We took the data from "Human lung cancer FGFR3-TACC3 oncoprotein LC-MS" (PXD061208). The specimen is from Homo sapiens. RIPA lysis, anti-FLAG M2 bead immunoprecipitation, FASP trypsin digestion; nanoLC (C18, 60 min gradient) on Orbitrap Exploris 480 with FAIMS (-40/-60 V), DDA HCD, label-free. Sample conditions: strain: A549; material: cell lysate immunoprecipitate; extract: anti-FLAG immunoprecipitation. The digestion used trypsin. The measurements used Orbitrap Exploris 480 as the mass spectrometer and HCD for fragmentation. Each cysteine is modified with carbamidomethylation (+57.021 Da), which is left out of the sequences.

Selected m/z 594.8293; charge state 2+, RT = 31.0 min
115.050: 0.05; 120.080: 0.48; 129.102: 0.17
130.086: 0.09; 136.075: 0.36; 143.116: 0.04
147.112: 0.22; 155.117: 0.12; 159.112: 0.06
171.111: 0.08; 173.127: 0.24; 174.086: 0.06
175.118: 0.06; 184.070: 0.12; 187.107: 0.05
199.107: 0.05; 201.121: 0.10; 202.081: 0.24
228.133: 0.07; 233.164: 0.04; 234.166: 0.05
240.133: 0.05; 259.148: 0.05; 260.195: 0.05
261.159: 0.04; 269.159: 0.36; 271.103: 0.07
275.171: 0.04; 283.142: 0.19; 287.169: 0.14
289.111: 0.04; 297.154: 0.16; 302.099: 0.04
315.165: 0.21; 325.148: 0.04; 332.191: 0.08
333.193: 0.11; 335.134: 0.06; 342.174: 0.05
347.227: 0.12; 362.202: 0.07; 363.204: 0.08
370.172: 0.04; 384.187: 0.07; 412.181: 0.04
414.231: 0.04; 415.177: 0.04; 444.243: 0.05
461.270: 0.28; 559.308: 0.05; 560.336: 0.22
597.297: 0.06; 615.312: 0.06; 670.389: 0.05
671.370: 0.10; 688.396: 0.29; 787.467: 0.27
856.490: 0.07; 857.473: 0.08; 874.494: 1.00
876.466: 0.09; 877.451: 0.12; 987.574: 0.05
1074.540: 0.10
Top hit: GGSISVQVNSIK (prob. 99%)
Calculated monoisotopic mass: 1187.6510 Da | Mass error: -5.8 ppm | Backbone bonds with an ion: 10 of 11 | Taxon: Homo sapiens | Order not fixed by the main ion series: none
Annotation:
* 115.05 = b2
* 129.10 = y1-H2O
* 130.09 = y1-NH3
* 147.11 = y1
* 159.11 = int SV-CO
* 173.13 = int SI-CO
* 174.09 = a3
* 184.07 = b3-H2O
* 187.11 = int SV
* 201.12 = int SI
* 202.08 = b3
* 228.13 = int VQ
* 260.20 = y2
* 287.17 = a4
* 297.15 = b4-H2O
* 315.17 = b4
* 342.17 = int QVN
* 347.23 = y3
* 384.19 = b5-H2O
* 414.23 = int SVQV
* 444.24 = y4-NH3
* 461.27 = y4
* 560.34 = y5
* 670.39 = y6-H2O
* 671.37 = y6-NH3
* 688.40 = y6
* 787.47 = y7
* 856.49 = y8-H2O
* 857.47 = y8-NH3
* 874.49 = y8
* 987.57 = y9